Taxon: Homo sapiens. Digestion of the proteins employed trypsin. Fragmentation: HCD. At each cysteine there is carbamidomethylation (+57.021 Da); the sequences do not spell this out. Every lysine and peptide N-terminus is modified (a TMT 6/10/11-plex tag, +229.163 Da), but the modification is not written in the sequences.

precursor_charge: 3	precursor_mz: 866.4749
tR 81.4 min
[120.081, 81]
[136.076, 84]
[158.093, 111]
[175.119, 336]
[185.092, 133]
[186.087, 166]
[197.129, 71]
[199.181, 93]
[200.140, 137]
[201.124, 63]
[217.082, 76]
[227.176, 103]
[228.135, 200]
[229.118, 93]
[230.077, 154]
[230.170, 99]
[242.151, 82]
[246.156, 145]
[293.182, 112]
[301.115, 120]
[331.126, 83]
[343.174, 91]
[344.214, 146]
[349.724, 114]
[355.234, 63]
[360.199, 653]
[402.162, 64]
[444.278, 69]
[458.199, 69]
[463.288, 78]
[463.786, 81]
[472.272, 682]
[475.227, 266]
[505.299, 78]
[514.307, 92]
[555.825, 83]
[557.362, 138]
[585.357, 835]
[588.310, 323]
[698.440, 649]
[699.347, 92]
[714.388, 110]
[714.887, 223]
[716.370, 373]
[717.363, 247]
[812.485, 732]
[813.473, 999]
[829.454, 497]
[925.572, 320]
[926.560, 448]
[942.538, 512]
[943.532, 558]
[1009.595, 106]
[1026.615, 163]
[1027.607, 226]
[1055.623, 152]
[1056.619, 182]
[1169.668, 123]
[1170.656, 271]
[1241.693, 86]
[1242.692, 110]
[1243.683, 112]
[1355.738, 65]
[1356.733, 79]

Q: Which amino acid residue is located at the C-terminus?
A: Residue: arginine (R).

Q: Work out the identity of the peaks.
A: {"y1 +R": 175.119, "y2 +A": 246.156, "y3 +N": 360.199, "y4 +D": 475.227, "y5 +I": 588.310, "y6 +Q": 716.370, "y7 +L": 829.454, "y8 +L": 942.538, "y9 +I": 1055.623, "y10 +N[Deamidated]": 1170.656, "y11 +A": 1241.693, "y12 +N": 1355.738, "b1 +N": 344.214, "b2 +Q": 472.272, "b3 +I": 585.357, "b4 +L": 698.440, "b5 +N": 812.485, "b6 +L": 925.572, "b7 +T": 1026.615, "b9 +TD": 1242.692, "b10 +N": 1356.733, "y1-NH3": 158.093, "y3-NH3": 343.174, "y4-NH3": 458.199, "y6-NH3": 699.347, "b7-NH3": 1009.595, "a2": 444.278, "a3": 557.362, "internal NA": 186.087, "internal IL-CO": 199.181, "internal LN-CO": 200.140, "internal N[Deamidated]I-CO": 201.124, "internal TD": 217.082, "internal IL": 227.176, "internal LN": 228.135, "internal N[Deamidated]I": 229.118, "internal DN": 230.077, "internal QI": 242.151, "internal DNA": 301.115, "internal TDN": 331.126, "internal QIL": 355.234, "internal TDNA": 402.162, "cleaved tag": 230.170, "y9 13C": 1056.619}

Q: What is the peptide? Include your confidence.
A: NQILNLTTDNAN[Deamidated]ILLQIDNAR
Certainty: high
Other candidates: none in contention

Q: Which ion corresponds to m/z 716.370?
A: For m/z 716.370, the assignment is y6: the last 6 residues (QIDNAR), charge 1+.

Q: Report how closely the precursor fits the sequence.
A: Taking 866.4747 as the calculated m/z, the error equals +0.2 ppm.